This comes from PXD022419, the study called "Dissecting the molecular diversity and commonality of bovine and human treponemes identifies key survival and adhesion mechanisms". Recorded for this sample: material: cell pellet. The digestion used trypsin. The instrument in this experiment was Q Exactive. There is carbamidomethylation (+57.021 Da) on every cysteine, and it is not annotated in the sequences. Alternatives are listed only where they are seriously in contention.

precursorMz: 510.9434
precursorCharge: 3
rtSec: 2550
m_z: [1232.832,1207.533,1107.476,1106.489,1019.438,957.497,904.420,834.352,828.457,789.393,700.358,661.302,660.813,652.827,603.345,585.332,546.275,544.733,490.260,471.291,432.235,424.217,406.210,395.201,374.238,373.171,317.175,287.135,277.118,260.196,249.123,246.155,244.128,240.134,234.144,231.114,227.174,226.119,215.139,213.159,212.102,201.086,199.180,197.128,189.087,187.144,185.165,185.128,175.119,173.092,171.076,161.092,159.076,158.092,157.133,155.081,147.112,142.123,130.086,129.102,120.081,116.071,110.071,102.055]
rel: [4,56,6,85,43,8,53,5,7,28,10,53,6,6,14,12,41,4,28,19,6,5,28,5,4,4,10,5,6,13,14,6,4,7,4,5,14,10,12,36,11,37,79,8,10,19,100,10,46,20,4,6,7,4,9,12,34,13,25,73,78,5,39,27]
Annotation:
147.112: y1 +K
260.196: y2 +I
374.238: y3 +N
471.291: y4 +P
585.332: y5 +N
700.358: y6 +D
828.457: y7 +K
957.497: y8 +E
652.827: y11(2+) +AEF
227.174: b2 +LI
129.102: y1-18
130.086: y1-17
199.180: a2
373.171: internal-EKD
102.055: imm E
120.081: imm F
Peptide candidates:
1. LIAEFEKDNPNIK: very high, 99%
Modified residues: none
Monoisotopic mass: 1529.8090 Da
Precursor mass error: -0.4 ppm
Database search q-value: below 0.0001
From protein: ABC transporter substrate-binding protein (HMPREF9195_00521, A0AA87NSU5)
Position in protein: 50-62
Measured neutral mass: 1529.808 Da
Order taken from the database: A3-F5
Likely co-fragmented peptide: LVLTSDDKDNWAR (3+, m/z 511.59): y1 175.119, b2 213.159, y2 246.155, y3 432.235, y4 546.275, y5 661.302, y6 789.393, y7 904.420, y9 1106.489, y10 1207.533